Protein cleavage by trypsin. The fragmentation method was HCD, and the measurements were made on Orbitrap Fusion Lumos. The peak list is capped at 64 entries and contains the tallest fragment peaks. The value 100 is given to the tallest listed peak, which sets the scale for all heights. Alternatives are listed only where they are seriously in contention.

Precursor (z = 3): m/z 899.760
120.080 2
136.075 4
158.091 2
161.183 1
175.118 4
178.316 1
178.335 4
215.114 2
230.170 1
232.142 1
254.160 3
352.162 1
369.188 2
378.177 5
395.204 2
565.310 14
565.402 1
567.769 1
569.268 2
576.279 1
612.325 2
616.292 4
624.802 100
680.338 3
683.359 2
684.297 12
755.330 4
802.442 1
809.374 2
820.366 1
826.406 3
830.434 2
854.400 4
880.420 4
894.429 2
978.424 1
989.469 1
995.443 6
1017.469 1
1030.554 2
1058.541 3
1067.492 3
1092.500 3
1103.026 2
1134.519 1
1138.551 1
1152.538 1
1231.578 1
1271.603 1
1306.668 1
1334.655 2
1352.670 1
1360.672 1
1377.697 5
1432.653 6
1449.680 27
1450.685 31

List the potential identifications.
RGGPPFAFVEFEDPRDAEDAVYGR (99%)

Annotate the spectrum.
624.802 y11++ | 1450.685 b13 M+1 | 1449.680 b13 | 565.310 y5 | 684.297 PRDAED internal | 995.443 y9 | 1432.653 b13-NH3 | 378.177 y3-NH3 | 616.292 y11-NH3++ | 880.420 y8 | 175.118 y1 | 136.075 imm. Y | 254.160 PR internal | 1058.541 b10 | 680.338 y6 | 369.188 DPR internal | 120.080 imm. F | 683.359 b7 | 158.091 y1-NH3 | 569.268 PRDAE internal | 395.204 y3 | 830.434 b8 | 1334.655 b12 | 1030.554 a10 | 215.114 y2-NH3 | 809.374 y7 | 612.325 b6 | 1231.578 y11-NH3 | 232.142 y2 | 802.442 a8 | 567.769 y10-NH3++ | 978.424 y9-NH3 | 576.279 y10++ | 1134.519 y10-NH3 | 820.366 y14++